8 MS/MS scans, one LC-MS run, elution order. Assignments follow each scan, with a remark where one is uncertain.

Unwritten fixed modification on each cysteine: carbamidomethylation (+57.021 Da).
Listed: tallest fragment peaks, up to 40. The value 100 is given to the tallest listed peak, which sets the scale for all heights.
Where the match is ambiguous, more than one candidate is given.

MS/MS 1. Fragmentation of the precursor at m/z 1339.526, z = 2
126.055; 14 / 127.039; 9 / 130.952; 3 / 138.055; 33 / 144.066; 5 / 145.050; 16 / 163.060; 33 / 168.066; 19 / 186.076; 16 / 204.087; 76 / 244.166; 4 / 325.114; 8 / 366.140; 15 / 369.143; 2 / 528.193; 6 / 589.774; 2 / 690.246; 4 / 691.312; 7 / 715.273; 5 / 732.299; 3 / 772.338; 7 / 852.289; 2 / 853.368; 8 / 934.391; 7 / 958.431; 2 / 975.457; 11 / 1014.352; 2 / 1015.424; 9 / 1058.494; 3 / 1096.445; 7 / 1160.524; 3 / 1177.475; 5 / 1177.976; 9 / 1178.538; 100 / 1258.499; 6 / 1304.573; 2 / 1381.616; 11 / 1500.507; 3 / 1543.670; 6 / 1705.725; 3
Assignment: not identified
Observed mass: 2677.037 Da

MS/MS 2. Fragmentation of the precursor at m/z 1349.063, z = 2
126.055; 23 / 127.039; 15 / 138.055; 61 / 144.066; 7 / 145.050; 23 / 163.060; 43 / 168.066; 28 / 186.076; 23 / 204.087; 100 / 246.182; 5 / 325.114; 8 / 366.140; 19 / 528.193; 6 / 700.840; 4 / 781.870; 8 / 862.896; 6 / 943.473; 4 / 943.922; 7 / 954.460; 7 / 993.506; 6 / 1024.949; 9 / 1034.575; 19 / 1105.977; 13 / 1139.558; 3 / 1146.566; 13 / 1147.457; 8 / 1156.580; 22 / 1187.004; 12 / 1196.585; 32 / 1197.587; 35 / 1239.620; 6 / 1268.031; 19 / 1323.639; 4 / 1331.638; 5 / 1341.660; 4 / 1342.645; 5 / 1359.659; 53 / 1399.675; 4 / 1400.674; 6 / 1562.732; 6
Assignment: N(+1540.53)VTMNHVDVK
ID confidence: 0.90
Next best: none in contention
Theoretical neutral mass: 2696.0992 Da; Observed mass: 2696.111 Da
Assigned peaks: {"y(2)": 246.182, "y(8)": 943.473, "HexNAc fragment oxonium": 138.055, "HexNAc fragment oxonium": 144.066, "HexNAc-2H2O oxonium": 168.066, "HexNAc-H2O oxonium": 186.076, "HexNAc oxonium": 204.087, "HexHexNAc oxonium": 366.140, "Hex2HexNAc oxonium": 528.193, "Y2^2+": 781.870, "Y3^2+": 862.896, "Y4^2+": 943.922, "Y5^2+": 1024.949, "Y0": 1156.580, "Y1": 1359.659, "Y2": 1562.732}

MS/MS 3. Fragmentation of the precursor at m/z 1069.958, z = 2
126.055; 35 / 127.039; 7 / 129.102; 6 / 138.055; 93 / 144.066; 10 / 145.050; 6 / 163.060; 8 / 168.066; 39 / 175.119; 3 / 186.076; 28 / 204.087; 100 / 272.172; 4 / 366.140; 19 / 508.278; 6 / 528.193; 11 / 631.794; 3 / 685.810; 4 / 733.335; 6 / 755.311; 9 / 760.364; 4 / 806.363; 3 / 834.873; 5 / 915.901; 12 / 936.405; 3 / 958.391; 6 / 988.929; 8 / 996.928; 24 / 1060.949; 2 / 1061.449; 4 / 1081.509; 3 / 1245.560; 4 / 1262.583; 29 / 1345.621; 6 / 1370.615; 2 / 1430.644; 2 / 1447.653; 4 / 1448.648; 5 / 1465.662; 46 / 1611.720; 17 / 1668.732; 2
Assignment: N(+876.32)TTWHDPTKY
ID confidence: 0.90
Next best: none in contention
Theoretical neutral mass: 2137.8951 Da; Observed mass: 2137.901 Da
Assigned peaks: {"y(4)": 508.278, "y(6)": 760.364, "b(6)": 755.311, "b(9)": 1081.509, "HexNAc fragment oxonium": 138.055, "HexNAc fragment oxonium": 144.066, "HexNAc-2H2O oxonium": 168.066, "HexNAc-H2O oxonium": 186.076, "HexNAc oxonium": 204.087, "HexHexNAc oxonium": 366.140, "Hex2HexNAc oxonium": 528.193, "Y0^2+": 631.794, "Y1^2+": 733.335, "Y1+Fuc^2+": 806.363, "Y2^2+": 834.873, "Y3^2+": 915.901, "Y4^2+": 996.928, "Y0": 1262.583, "Y1": 1465.662, "Y1+Fuc": 1611.720, "Y2": 1668.732}

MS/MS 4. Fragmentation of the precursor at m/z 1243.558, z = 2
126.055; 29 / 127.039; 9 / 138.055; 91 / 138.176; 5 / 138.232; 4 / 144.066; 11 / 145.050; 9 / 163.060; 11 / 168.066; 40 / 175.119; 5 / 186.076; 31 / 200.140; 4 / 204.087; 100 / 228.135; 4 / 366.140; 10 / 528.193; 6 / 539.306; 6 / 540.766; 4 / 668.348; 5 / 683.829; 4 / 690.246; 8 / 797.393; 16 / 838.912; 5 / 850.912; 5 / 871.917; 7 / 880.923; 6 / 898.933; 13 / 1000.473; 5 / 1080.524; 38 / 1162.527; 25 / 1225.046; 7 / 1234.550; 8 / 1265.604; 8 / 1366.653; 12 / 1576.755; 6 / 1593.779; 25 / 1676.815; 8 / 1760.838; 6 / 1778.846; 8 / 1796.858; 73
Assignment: N(+892.32)ITGQPWEEHQVR
ID confidence: 0.90
Next best: none in contention
Theoretical neutral mass: 2485.0868 Da; Observed mass: 2485.101 Da
Assigned peaks: {"y(1)": 175.119, "y(4)": 539.306, "y(5)": 668.348, "y(8)": 1080.524, "y(8)^2+": 540.766, "y(10)": 1265.604, "y(11)": 1366.653, "y(11)^2+": 683.829, "b(2)": 228.135, "b(7)": 797.393, "a(2)": 200.140, "HexNAc fragment oxonium": 138.055, "HexNAc fragment oxonium": 144.066, "HexNAc-2H2O oxonium": 168.066, "HexNAc-H2O oxonium": 186.076, "HexNAc oxonium": 204.087, "HexHexNAc oxonium": 366.140, "Hex2HexNAc oxonium": 528.193, "Y1^2+": 898.933, "Y2^2+": 1000.473, "Y4^2+": 1162.527, "Y0": 1593.779, "Y1": 1796.858}

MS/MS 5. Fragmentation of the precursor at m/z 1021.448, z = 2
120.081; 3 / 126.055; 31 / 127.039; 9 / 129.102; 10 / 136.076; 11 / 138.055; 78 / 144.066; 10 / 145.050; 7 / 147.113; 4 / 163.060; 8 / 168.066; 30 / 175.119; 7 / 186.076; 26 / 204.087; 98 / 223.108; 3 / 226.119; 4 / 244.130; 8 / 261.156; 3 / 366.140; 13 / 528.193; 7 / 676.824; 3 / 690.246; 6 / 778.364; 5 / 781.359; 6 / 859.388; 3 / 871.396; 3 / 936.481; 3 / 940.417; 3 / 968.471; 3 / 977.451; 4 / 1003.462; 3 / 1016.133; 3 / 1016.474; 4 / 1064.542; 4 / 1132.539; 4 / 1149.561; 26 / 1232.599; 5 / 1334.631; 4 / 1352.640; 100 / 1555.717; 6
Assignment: SYAGYFTVN(+892.32)K
ID confidence: 0.90
Next best: none in contention
Theoretical neutral mass: 2040.8674 Da; Observed mass: 2040.881 Da
Assigned peaks: {"y(1)": 147.113, "y(2)": 261.156, "b(9)": 1003.462, "y(1)-H2O": 129.102, "y(2)-NH3": 244.130, "b(8)-H2O": 871.396, "a(2)": 223.108, "HexNAc fragment oxonium": 138.055, "HexNAc fragment oxonium": 144.066, "HexNAc-2H2O oxonium": 168.066, "HexNAc-H2O oxonium": 186.076, "HexNAc oxonium": 204.087, "HexHexNAc oxonium": 366.140, "Hex2HexNAc oxonium": 528.193, "Y1^2+": 676.824, "Y2^2+": 778.364, "Y3^2+": 859.388, "Y4^2+": 940.417, "Y0": 1149.561, "Y1": 1352.640, "Y2": 1555.717, "imm F": 120.081, "imm Y": 136.076}

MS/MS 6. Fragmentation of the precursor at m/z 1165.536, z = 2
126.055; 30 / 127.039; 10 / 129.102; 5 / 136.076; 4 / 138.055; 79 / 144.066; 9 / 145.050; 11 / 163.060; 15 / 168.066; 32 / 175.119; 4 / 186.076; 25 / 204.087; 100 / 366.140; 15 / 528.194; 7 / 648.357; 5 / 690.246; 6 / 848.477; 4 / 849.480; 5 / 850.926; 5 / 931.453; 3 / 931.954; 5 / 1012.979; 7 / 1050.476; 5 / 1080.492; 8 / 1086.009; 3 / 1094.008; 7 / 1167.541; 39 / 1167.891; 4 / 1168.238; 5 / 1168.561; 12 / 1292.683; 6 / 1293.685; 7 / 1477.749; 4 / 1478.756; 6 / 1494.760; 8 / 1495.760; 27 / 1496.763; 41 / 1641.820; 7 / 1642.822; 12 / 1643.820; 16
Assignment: unidentified
Observed mass: 2329.057 Da

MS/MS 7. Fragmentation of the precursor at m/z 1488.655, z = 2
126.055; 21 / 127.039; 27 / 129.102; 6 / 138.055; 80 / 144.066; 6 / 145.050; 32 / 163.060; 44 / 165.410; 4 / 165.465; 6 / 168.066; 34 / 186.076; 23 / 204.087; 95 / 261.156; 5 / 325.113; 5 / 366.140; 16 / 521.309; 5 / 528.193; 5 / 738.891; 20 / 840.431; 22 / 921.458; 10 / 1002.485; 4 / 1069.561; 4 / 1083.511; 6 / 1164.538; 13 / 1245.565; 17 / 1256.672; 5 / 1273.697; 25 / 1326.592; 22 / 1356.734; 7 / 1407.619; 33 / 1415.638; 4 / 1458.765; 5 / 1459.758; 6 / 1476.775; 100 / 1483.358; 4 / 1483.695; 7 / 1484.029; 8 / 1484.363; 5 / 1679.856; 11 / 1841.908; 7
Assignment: KYNFTVLFNK plus an N-glycan near 1703 Da; its composition is open
ID confidence: 0.90
Next best: none in contention
Observed mass: 2975.295 Da
Assigned peaks: {"y(2)": 261.156, "y(4)": 521.309, "y(1)-H2O": 129.102, "HexNAc fragment oxonium": 138.055, "HexNAc fragment oxonium": 144.066, "HexNAc-2H2O oxonium": 168.066, "HexNAc-H2O oxonium": 186.076, "HexNAc oxonium": 204.087, "HexHexNAc oxonium": 366.140, "Hex2HexNAc oxonium": 528.193, "Y1^2+": 738.891, "Y2^2+": 840.431, "Y3^2+": 921.458, "Y4^2+": 1002.485, "Y5^2+": 1083.511, "Y0": 1273.697, "Y1": 1476.775, "Y2": 1679.856, "Y3": 1841.908}

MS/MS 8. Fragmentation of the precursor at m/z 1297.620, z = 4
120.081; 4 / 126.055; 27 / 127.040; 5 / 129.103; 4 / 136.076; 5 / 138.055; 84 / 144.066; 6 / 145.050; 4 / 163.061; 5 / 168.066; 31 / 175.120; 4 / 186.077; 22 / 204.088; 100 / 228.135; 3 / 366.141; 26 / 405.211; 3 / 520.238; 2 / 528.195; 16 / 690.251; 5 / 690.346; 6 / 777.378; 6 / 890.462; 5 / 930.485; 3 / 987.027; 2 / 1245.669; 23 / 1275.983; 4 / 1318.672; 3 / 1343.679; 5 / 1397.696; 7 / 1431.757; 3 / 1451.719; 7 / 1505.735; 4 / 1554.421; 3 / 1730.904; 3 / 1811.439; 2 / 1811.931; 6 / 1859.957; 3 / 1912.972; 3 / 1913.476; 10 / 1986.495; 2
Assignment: NLTAIENFNSTLQLPHTFSLSSILSGLDTER plus an N-glycan near 1769 Da; its composition is open
ID confidence: 0.90
Next best: none in contention
Observed mass: 5186.451 Da
Assigned peaks: {"y(1)": 175.120, "y(3)": 405.211, "y(4)": 520.238, "y(6)": 690.346, "y(7)": 777.378, "y(8)": 890.462, "y(17)": 1859.957, "y(17)^2+": 930.485, "y(18)^2+": 987.027, "b(2)": 228.135, "b(12)": 1318.672, "HexNAc fragment oxonium": 138.055, "HexNAc fragment oxonium": 144.066, "HexNAc-2H2O oxonium": 168.066, "HexNAc-H2O oxonium": 186.077, "HexNAc oxonium": 204.088, "HexHexNAc oxonium": 366.141, "Hex2HexNAc oxonium": 528.195, "Y1^2+": 1811.439, "Y2^2+": 1912.972, "imm F": 120.081, "Y1^2+ isotope": 1811.931, "Y2^2+ isotope": 1913.476}

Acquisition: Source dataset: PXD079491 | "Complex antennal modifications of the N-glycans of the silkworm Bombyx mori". The sample derives from Bombyx mori. The study characterises the N-glycome and N-glycoproteome of the silkworm Bombyx mori larvae and pupae, including virus-susceptible and virus-resistant strains, and finds glucuronylated and phosphorylcholine-modified glycans. The deposited run is a HILIC-enriched tryptic glycopeptide sample used to identify which proteins carry these glycans. The sample: extract: HILIC glycopeptide enrichment, trypsin in-solution digest. Cleaved with trypsin. The fragmentation method was HCD, and the measurements were made on Q Exactive HF.